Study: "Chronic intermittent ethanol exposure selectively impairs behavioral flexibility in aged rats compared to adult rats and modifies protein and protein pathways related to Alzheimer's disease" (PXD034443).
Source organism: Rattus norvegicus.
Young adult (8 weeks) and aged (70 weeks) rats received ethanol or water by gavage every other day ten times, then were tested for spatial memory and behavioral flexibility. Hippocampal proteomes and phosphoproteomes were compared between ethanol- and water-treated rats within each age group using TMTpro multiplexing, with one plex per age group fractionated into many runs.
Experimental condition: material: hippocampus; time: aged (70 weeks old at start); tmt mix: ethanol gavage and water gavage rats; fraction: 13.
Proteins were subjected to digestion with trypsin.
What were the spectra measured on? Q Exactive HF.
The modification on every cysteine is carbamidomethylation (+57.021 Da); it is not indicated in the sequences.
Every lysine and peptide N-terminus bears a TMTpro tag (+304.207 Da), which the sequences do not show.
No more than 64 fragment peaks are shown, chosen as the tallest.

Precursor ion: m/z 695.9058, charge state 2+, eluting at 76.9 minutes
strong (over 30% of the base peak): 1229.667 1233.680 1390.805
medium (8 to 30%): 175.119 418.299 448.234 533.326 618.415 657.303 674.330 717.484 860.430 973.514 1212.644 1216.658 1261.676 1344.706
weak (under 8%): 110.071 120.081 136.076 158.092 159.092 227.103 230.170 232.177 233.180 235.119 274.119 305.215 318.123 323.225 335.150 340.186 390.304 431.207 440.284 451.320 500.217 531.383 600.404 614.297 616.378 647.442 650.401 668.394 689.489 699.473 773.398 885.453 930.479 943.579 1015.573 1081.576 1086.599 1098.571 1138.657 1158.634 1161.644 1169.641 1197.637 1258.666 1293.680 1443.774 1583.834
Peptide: LLSVPELCR (99%)
Mods: only the fixed ones | Chemical formula: C55[13C]7H108N14[15N]2O17S | Calculated mass: 1389.7975 Da | Precursor mass error: -0.3 ppm | Share of listed intensity explained: 42% | From protein: Reticulophagy regulator 2 (Retreg2, Q3MHU5) | Residues: 146-154 | Neutral mass: 1389.797 Da | Peptide ends: one end was not made by the enzyme | Order taken from the database: P5-E6
Assigned peaks: 1390.805 is precursor+, 973.514 is y8+, 717.484 is b4+, 674.330 is y5+, 418.299 is b1+, 618.415 is b3+, 657.303 is y5-NH3+, 860.430 is y7+, 175.119 is y1+, 448.234 is y3+, 305.215 is intact tag, 943.579 is b6+, 531.383 is b2+, 699.473 is b4-H2O+, 390.304 is a1+, 318.123 is y2-NH3+, 773.398 is y6+, 600.404 is b3-H2O+, 340.186 is int PEL, 689.489 is a4+, 431.207 is y3-NH3+, 158.092 is y1-NH3+, 500.217 is int PELC, 335.150 is y2+